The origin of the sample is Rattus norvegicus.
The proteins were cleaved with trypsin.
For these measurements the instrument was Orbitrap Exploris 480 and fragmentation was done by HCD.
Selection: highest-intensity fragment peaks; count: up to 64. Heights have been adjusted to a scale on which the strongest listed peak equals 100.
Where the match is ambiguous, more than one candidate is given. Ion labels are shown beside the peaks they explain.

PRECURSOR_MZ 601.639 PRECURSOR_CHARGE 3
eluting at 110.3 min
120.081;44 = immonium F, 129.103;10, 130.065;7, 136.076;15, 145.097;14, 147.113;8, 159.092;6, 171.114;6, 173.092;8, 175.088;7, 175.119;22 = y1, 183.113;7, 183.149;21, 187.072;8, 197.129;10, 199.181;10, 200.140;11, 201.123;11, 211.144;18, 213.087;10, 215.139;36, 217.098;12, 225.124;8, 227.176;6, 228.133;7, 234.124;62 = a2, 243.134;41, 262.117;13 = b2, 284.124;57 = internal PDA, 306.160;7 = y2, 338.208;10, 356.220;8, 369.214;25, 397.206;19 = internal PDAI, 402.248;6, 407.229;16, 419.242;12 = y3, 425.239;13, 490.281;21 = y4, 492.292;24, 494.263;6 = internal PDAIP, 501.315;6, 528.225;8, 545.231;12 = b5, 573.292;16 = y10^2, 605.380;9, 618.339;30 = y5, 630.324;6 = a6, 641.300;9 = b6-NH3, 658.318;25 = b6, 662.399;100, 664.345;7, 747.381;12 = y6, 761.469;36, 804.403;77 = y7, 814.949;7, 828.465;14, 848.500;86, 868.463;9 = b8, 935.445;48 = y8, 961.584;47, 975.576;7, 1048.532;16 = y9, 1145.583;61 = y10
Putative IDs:
  NFPDAIPLMGEQALMR, very strong, 99%
PTMs: none; Elemental formula: C79H127N21O23S2; Calculated mass: 1801.8855 Da; Matched intensity: 44%; Cleavages seen: 12 of 15; Protein: Kynurenine 3-monooxygenase (Kmo, O88867); Protein's organism: Rattus norvegicus
Probably co-isolated: ELLSVGLGFLR, charge 2, m/z 602.36; its peaks: 243.134 (b2), 356.220 (b3), 492.292 (y4), 605.380 (y5), 662.399 (y6), 761.469 (y7), 848.500 (y8), 961.584 (y9)